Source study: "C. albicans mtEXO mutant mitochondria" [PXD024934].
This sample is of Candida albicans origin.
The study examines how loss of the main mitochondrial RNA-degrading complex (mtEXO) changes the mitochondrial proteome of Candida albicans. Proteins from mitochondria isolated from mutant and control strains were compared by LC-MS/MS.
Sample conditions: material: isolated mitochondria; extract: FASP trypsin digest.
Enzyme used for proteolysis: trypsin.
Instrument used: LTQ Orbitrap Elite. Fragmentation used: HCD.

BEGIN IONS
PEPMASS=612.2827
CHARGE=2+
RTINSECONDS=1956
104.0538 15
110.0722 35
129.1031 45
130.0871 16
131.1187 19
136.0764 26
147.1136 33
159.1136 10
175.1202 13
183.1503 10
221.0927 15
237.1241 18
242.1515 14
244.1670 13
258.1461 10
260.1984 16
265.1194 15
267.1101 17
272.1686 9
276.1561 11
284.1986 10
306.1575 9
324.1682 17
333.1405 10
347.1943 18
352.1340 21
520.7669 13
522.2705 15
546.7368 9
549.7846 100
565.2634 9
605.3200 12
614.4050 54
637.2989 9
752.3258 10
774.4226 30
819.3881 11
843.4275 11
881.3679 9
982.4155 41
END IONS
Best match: IQTEDDYSPR
Posterior probability: 0.99
Other candidates: -
Modifications: none; Molecular formula: C51H78N14O21; Precursor mass error: +3.5 ppm; Bonds covered: 6 of 9; Protein match: DNA-directed RNA polymerase II core subunit (RPB11, A0A1D8PCD0); Protein's organism: Candida albicans; Residues the ladder does not order: I1-Q2, Y7-P9
Matched peaks: y8 = 982.4155, immonium Y = 136.0764, y4 = 522.2705, b2 = 242.1515, y1 = 175.1202, y6 = 752.3258, y5 = 637.2989, y9-H2O²⁺ = 546.7368, y7 = 881.3679